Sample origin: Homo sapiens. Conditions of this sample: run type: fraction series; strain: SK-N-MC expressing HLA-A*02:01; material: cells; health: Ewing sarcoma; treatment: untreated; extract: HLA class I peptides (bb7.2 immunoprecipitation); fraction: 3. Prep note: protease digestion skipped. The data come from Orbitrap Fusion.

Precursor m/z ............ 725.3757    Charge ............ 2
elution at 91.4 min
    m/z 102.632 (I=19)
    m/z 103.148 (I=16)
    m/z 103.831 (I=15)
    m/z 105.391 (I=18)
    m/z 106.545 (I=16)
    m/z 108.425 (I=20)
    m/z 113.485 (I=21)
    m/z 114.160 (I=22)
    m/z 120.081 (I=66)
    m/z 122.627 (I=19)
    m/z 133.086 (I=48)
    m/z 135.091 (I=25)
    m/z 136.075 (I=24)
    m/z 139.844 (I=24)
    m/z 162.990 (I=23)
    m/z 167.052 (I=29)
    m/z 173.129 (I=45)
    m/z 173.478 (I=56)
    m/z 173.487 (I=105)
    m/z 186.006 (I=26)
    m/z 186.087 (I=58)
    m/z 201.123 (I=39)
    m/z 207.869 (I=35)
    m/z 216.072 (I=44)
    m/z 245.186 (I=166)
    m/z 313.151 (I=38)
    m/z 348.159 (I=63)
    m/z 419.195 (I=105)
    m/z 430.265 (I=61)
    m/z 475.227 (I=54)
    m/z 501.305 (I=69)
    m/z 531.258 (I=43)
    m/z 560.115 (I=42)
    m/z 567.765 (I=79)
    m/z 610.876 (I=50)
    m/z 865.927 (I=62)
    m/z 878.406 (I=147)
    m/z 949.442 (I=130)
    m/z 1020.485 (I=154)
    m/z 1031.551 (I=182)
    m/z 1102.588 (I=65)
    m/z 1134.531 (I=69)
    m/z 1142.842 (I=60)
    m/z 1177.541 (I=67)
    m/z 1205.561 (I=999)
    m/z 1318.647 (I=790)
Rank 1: SLM[+15.9949]APSQFAAGGALL - almost certain
PTMs: oxidation on M3
Theoretical neutral mass: 1448.7334 Da
Matched intensity: 76%
Observed mass: 1448.737 Da
Order not shown by the fragments: S1-L2, P5-F8
Peak labels: 120.081 -> F immonium, 173.129 -> a2, 186.087 -> internal AGG, 201.123 -> b2, 245.186 -> y2, 313.151 -> internal PSQ, 348.159 -> b3, 419.195 -> b4, 430.265 -> y5, 501.305 -> y6, 531.258 -> internal PSQFA, 878.406 -> b8, 949.442 -> b9, 1020.485 -> b10, 1031.551 -> y11, 1102.588 -> y12, 1134.531 -> b12, 1205.561 -> b13, 1318.647 -> b14